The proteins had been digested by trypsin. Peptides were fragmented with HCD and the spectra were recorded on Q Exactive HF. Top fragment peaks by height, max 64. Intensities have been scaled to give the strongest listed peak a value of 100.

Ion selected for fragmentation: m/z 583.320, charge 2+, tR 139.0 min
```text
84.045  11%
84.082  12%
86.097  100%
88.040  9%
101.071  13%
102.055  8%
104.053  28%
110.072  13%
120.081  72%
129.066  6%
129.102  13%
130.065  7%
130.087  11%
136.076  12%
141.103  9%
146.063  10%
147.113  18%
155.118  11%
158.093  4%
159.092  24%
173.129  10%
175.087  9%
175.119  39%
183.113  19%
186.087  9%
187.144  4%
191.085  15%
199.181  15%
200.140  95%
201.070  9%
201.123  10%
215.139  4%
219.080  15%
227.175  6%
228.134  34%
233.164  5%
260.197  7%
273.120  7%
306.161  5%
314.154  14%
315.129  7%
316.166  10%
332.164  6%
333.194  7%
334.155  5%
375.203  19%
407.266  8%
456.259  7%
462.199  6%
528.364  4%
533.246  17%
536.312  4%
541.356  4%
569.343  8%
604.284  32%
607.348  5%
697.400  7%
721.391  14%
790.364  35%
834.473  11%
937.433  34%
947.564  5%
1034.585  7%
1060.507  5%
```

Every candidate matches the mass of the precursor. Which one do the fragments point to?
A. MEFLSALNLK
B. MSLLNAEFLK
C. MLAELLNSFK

Choose B, MSLLNAEFLK. The number of matched b and y ions is 3 for A, 11 for B and 3 for C.

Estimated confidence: 0.99
Fragment matches: 147.11 -> y1, 260.20 -> y2, 407.27 -> y3, 536.31 -> y4, 607.35 -> y5, 721.39 -> y6, 834.47 -> y7, 947.56 -> y8, 1034.59 -> y9, 219.08 -> b2, 332.16 -> b3, 129.10 -> y1-H2O, 130.09 -> y1-NH3, 201.07 -> b2-H2O, 314.15 -> b3-H2O, 191.09 -> a2, 315.13 -> int(NAE), 462.20 -> int(NAEF), 84.05 -> imm E-H2O, 84.08 -> imm K-NH3, 86.10 -> imm L/I, 102.06 -> imm E, 104.05 -> imm M, 120.08 -> imm F